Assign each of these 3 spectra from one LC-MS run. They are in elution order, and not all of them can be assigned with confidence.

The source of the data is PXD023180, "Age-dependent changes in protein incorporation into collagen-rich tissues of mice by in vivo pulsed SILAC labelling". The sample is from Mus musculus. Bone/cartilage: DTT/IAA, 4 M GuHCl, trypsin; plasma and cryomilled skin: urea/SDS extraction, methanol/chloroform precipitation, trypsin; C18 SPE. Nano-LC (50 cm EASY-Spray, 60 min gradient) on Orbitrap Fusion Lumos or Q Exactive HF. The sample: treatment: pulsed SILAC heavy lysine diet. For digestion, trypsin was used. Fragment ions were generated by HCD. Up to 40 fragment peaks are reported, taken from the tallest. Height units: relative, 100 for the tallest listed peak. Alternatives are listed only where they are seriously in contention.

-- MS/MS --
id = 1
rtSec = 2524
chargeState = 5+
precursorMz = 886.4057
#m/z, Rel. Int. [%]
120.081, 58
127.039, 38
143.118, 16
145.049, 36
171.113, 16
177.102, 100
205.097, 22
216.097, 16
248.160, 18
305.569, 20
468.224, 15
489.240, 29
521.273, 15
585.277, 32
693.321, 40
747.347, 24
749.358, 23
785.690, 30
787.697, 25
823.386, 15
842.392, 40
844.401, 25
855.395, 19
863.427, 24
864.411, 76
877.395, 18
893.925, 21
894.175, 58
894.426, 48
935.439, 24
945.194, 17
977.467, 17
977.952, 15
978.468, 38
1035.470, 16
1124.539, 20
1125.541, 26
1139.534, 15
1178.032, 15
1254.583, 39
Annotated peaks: -
Best match: not identified

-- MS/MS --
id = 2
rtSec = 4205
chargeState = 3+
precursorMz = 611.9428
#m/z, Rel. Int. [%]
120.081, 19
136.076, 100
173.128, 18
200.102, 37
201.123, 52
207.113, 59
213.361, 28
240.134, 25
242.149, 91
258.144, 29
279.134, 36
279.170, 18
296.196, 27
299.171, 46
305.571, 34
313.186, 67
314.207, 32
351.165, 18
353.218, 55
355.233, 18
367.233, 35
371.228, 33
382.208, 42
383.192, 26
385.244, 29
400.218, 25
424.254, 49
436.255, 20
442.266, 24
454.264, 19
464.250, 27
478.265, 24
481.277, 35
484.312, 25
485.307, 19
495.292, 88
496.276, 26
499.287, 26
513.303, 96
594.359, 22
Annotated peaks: -
Best match: unknown

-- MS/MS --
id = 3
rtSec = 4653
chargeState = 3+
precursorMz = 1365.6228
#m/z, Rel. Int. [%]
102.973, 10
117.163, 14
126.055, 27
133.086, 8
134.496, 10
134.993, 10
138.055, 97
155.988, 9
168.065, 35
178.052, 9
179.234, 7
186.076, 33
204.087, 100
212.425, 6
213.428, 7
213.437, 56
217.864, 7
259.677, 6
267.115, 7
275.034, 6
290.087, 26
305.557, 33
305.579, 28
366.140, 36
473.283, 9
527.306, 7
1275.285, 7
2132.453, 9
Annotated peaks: -
Best match: unknown